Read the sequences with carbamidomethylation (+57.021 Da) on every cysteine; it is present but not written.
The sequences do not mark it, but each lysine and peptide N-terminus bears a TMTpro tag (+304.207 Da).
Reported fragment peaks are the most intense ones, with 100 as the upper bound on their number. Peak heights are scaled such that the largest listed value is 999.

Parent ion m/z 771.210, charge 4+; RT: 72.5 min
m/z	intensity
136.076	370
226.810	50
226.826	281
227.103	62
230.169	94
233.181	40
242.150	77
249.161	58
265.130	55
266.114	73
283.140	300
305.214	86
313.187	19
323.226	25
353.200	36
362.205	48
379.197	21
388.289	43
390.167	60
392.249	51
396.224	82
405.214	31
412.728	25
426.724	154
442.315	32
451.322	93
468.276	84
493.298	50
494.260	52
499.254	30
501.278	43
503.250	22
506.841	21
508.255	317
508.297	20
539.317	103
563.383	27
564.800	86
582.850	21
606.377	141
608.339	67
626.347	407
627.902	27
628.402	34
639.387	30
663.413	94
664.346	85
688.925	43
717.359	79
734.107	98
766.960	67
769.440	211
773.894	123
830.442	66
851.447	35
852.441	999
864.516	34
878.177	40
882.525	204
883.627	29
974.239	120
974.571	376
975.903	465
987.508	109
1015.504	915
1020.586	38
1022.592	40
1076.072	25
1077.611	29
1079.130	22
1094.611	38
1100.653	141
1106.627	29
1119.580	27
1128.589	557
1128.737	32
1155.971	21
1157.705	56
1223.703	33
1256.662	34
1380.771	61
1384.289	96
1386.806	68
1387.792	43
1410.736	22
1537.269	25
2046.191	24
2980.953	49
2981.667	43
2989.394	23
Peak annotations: 136.08 Imm-Y, 305.21 whole tag, 392.25 b1, 442.32 y2 2+, 451.32 y1, 493.30 b2, 506.84 y3 2+, 563.38 y4 2+, 606.38 b3, 627.90 y5 2+, 628.40 y5 2+ M+1, 663.41 y9 3+, 734.11 y11 3+, 766.96 prec-NH3 4+, 769.44 b4, 864.52 b5-H2O, 882.53 b5, 883.63 y2, 1094.61 b7, 1100.65 y11 2+
Suggested sequence: STLYLPDTAKEELEKK
P(correct): 0.99
PTMs: only the fixed ones
Molecular formula: C115[13C]28H237N23[15N]8O41
Calculated mass: 3080.8115 Da
Share of listed intensity explained: 19%
Bond coverage: 11 of 15
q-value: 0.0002

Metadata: The peptides result from digestion with trypsin. The instrument used was Orbitrap Fusion Lumos.